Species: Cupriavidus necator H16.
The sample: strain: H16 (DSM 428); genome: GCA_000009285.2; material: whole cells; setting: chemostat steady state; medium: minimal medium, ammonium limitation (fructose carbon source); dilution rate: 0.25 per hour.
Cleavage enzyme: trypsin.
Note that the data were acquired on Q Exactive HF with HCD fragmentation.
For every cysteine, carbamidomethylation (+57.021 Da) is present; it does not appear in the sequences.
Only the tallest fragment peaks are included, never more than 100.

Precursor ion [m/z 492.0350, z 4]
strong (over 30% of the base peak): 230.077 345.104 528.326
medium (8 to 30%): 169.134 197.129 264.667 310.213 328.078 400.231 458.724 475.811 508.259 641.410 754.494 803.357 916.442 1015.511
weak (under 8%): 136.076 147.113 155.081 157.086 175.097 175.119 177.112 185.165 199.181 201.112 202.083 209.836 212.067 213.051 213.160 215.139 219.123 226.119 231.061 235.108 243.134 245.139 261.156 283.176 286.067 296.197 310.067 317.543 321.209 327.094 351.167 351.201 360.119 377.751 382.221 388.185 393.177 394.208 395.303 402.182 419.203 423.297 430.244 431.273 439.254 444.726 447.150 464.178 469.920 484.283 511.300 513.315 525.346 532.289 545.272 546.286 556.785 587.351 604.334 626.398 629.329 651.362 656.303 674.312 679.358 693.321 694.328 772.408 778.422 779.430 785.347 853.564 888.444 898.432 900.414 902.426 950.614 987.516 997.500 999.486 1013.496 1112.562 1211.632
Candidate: (+26.02)-AGKFDEEIVPVLIPQRK, probability 75%
Precursor neutral mass: 1964.111 Da
Peaks accounted for:
147.113,y1
155.081,b2
169.134,internal VP-CO
185.165,internal IV-CO
197.129,internal VP
213.160,internal IV
215.139,internal EI-CO
226.119,internal PQ
243.134,internal EI
264.667,y4²⁺
283.176,b3
296.197,internal VPV
310.213,internal IVP
317.543,y8³⁺
321.209,y5²⁺
377.751,y6²⁺
382.221,internal PQR
393.177,b7-H2O²⁺
402.182,b7²⁺
423.297,internal PVLI
430.244,b4
431.273,y3
439.254,internal EIVP
458.724,b8²⁺
475.811,y8²⁺
508.259,b9²⁺
511.300,y4-NH3
525.346,y9²⁺
528.326,y4
545.272,b5
556.785,b10²⁺
641.410,y5
656.303,b6-H2O
674.312,b6
754.494,y6
785.347,b7-H2O
803.357,b7
853.564,y7
888.444,a8
898.432,b8-H2O
916.442,b8
950.614,y8
987.516,a9
997.500,b9-H2O
1015.511,b9
1112.562,b10
1211.632,b11